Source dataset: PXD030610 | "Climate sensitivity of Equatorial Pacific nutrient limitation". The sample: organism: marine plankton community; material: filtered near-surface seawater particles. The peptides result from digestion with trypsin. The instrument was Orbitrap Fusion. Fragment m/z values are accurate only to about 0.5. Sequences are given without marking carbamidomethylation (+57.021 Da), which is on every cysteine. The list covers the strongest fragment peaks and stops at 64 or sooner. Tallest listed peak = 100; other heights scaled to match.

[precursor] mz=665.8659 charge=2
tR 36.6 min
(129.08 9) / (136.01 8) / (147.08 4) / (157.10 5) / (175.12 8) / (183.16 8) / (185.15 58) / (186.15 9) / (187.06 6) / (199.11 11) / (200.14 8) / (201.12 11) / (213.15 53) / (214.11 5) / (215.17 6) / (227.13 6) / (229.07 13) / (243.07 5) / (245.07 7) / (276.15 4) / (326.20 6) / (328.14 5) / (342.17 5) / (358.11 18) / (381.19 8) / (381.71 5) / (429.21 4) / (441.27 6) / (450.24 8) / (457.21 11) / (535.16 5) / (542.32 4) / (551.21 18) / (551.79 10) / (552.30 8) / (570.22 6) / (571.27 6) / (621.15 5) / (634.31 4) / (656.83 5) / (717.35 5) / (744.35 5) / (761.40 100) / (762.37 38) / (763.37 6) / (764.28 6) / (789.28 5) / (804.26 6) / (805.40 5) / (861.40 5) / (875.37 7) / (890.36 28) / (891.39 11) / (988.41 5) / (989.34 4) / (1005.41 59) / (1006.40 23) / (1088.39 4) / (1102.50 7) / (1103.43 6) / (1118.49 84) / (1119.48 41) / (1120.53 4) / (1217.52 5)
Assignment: IVIDEPITSSTR
P(correct): 99%
Formula: C57H99N15O21 | Intensity explained: 68% | Bonds covered: 9 of 11 | Neutral mass: 1329.717 Da
Identified fragments: 175.12 is y1 | 276.15 is y2 | 450.24 is y4 | 551.21 is y5 | 761.40 is y7 | 381.19 is y7++ | 890.36 is y8 | 1005.41 is y9 | 1118.49 is y10 | 1217.52 is y11 | 213.15 is b2 | 326.20 is b3 | 441.27 is b4 | 570.22 is b5 | 157.10 is y1-H2O | 744.35 is y7-NH3 | 988.41 is y9-NH3 | 185.15 is a2 | 542.32 is a5 | 656.83 is precursor-H2O++ | 762.37 is y7 isotope | 891.39 is y8 isotope | 1006.40 is y9 isotope | 1119.48 is y10 isotope